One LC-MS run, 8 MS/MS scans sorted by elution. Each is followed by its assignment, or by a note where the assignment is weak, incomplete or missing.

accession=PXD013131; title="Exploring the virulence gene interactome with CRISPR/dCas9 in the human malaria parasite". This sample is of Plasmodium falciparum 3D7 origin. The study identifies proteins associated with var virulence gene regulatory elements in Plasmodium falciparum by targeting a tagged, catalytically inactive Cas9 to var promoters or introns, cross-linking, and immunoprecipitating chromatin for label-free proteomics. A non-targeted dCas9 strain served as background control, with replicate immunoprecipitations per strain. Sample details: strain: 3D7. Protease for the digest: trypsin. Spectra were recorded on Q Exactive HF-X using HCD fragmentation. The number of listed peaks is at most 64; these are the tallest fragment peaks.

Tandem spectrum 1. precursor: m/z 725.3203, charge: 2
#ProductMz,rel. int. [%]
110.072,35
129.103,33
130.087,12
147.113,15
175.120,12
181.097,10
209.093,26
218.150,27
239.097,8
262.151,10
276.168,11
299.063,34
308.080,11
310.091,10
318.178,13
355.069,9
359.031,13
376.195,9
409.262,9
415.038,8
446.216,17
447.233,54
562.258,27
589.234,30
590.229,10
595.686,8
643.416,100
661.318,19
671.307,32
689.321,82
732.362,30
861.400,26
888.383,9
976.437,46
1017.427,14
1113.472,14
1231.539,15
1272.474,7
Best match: unknown

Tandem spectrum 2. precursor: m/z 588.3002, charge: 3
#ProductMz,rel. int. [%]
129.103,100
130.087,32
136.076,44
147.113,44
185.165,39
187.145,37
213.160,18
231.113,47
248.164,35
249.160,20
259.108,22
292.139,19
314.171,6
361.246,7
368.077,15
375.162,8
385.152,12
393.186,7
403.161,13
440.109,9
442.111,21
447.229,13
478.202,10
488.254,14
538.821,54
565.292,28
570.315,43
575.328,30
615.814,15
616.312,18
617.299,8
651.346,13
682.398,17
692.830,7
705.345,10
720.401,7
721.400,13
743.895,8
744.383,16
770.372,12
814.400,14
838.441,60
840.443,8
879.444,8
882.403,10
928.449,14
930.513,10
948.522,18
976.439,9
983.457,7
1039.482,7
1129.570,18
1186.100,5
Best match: QFGSLTPGHPENHITK, 99%
Mass error: -0.6 ppm
From protein: transketolase (PF3D7_0610800, C6KSV3)
Position in protein: 97-112
Order taken from the database: Q1-F2, G3-L5, P7-G8, P10-H13
Peaks accounted for:
mz,ion
129.103,y1-H2O
130.087,y1-NH3
147.113,y1
248.164,y2
259.108,b2-NH3
292.139,internal-PGH
361.246,y3
393.186,internal-TPGH
403.161,b4-NH3
478.202,internal-HPEN
488.254,y8++
565.292,y10++
615.814,y11++
616.312,b6-H2O
692.830,b13-H2O++
744.383,y14++
838.441,y7
1129.570,y10

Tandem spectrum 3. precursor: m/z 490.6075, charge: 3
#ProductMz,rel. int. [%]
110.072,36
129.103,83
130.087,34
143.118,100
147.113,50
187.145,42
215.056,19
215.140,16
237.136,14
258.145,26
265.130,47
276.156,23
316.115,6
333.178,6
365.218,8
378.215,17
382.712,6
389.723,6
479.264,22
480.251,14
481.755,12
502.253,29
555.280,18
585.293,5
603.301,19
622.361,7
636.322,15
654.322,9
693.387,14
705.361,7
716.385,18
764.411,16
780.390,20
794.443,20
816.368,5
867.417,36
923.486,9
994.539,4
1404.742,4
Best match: no reliable match

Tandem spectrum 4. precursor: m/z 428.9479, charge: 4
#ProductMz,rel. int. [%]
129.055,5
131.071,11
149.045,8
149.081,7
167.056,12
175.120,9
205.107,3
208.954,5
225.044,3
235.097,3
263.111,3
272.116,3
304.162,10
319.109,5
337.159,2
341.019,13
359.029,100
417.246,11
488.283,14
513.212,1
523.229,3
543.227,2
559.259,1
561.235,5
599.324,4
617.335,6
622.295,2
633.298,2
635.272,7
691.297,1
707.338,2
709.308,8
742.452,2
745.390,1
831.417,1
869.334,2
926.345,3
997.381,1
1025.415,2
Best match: HESIEENEQEINNK, 80%
Peaks accounted for:
mz,ion
488.283,y4
559.259,y9++
599.324,y5-H2O
617.335,y5
745.390,y6

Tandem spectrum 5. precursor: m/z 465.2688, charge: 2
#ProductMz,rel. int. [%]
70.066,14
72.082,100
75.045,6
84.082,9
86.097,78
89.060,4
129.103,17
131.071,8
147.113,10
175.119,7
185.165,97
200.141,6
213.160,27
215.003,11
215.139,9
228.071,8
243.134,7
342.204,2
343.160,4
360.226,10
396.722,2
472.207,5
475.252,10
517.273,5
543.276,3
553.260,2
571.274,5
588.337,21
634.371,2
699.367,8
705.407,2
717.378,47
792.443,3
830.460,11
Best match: VLEQLAEK, 65%
Peaks accounted for:
mz,ion
72.082,Imm-V
84.082,Imm-K-NH3
86.097,Imm-L/I
129.103,y1-H2O
147.113,y1
185.165,a2
213.160,b2
215.139,internal-LE-CO
243.134,internal-LE
342.204,b3
588.337,y5
699.367,y6-H2O
717.378,y6
830.460,y7

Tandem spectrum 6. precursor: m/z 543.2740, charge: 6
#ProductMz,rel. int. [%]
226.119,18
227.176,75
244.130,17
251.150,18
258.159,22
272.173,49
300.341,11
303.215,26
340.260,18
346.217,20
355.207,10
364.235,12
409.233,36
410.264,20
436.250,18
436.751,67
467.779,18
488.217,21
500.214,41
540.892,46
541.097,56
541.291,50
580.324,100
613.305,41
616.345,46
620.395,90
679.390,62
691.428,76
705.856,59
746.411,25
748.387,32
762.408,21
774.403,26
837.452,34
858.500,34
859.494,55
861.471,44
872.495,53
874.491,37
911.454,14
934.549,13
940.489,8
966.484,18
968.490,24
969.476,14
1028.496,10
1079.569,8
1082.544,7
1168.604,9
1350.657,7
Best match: unidentified

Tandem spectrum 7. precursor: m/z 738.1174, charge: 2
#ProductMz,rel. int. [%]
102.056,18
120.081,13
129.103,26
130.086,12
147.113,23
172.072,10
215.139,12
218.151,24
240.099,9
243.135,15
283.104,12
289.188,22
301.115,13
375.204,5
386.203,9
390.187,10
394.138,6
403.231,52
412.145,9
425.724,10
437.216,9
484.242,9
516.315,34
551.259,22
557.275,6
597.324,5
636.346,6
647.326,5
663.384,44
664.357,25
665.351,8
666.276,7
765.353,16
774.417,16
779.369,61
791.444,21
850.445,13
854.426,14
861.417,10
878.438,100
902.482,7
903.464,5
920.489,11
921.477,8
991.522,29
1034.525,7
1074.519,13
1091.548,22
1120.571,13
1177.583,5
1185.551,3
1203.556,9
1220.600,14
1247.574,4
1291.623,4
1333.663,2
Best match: no reliable match
Several fragments fit a peptide of similar m/z: LGEHNIDVLEGNEQFINAAK [z=3] - y1 147.113, y2 218.151, y3 289.188, y4 403.231, b4 437.216, y5 516.315, b5 551.259, y6 663.384, b7 779.369, y7 791.444, b8 878.438, y8 920.489, b9 991.522, y9 1034.525, y10 1091.548, b11 1177.583, b12 1291.623

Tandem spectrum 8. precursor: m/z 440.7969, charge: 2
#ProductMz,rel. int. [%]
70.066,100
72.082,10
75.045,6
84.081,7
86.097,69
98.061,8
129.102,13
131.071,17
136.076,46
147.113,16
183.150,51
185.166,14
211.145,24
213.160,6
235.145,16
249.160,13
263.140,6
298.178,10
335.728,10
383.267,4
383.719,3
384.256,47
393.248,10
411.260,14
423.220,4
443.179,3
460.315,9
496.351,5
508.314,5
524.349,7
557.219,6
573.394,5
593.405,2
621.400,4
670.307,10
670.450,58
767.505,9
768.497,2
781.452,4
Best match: VIPPTLLK, 40%
Peaks accounted for:
mz,ion
70.066,Imm-P
72.082,Imm-V
84.081,Imm-K-NH3
86.097,Imm-L/I
129.102,y1-H2O
147.113,y1
185.166,a2
213.160,b2
508.314,b5
593.405,a6
621.400,b6